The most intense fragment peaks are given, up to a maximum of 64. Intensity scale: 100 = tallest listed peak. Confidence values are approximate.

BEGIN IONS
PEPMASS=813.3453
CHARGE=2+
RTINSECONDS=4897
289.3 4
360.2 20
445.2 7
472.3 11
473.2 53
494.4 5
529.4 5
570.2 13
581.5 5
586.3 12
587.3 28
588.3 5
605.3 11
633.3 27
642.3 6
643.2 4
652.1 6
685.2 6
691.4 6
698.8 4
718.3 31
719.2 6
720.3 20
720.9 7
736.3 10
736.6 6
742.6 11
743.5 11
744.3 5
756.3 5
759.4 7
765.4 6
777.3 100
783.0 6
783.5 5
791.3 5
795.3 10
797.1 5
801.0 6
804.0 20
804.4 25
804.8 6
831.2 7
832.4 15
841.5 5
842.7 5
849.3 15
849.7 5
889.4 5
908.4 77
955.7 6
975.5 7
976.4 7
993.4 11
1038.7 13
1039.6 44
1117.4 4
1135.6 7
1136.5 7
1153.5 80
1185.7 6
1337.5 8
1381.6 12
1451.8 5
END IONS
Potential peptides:
#1 LMDINMMGSC[+57.0215]PSGGR	99%
Mass error: -4.3 ppm; Bonds covered: 9 of 14; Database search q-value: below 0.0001; Organism: Prymnesium parvum; Order taken from the database: L1-M2, C10-S12, G13-R15
Peak annotations: 289.3: y3 | 360.2: b3 | 445.2: a4 | 473.2: y5 or b4 | 570.2: b5-NH3 | 587.3: b5 | 588.3: b5 isotope | 633.3: y6 | 691.4: y13++ | 718.3: b6 | 719.2: b6 isotope | 720.3: y7 | 759.4: y8-H2O | 777.3: y8 | 804.4: precursor-H2O++ | 832.4: b7-NH3 | 849.3: b7 | 889.4: b8-NH3 | 908.4: y9 | 975.5: b9-H2O | 976.4: b9-NH3 | 993.4: b9 | 1039.6: y10 | 1153.5: y11 | 1337.5: b12 | 1381.6: y13

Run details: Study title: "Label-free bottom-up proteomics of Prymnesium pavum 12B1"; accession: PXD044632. The biological source of the sample is Prymnesium parvum. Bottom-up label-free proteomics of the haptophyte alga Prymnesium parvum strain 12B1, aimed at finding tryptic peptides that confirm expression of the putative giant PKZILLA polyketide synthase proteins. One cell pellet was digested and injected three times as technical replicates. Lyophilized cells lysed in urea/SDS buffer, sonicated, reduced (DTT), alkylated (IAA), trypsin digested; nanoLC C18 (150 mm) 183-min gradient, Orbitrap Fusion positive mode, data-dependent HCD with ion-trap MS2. Conditions of this sample: strain: 12B1; material: lyophilized cell pellet; extract: tryptic peptides (urea/SDS lysate). Enzyme used for proteolysis: trypsin. Tandem mass spectra were obtained on Orbitrap Fusion by means of CID fragmentation. Fragment m/z values are accurate only to about 0.5.